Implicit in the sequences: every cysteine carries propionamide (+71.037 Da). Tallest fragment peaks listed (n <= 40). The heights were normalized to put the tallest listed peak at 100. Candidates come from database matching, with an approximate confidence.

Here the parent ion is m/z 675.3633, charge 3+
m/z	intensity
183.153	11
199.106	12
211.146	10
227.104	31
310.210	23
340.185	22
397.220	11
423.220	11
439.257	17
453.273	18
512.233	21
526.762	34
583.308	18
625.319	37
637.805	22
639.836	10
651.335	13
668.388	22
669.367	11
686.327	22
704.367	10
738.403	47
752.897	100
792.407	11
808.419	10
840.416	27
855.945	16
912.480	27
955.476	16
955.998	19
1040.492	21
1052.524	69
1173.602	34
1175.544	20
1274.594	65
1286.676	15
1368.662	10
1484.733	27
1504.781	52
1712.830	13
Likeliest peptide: LSLTLKTEDGDILLDYSK
Match probability: 99%
PTMs: none
Elemental formula: C90H150N20O32
Error: -2.2 ppm
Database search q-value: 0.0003
Precursor neutral mass: 2023.068 Da
Residues the ladder does not order: T4-K6, T7-D11, Y16-K18
Ion assignments:
- y3++, 199.11
- y4, 512.23
- y5, 625.32
- p-H2O+++, 669.37
- y6, 738.40
- y15++, 855.95
- y16++, 912.48
- y17++, 956.00
- b11, 1173.60
- b12, 1286.68
- y12, 1368.66

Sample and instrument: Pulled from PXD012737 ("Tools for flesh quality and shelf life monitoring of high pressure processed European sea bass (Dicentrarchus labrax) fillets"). Species sampled: Dicentrarchus labrax. Enzyme used for proteolysis: trypsin. For these measurements the instrument was TripleTOF 5600.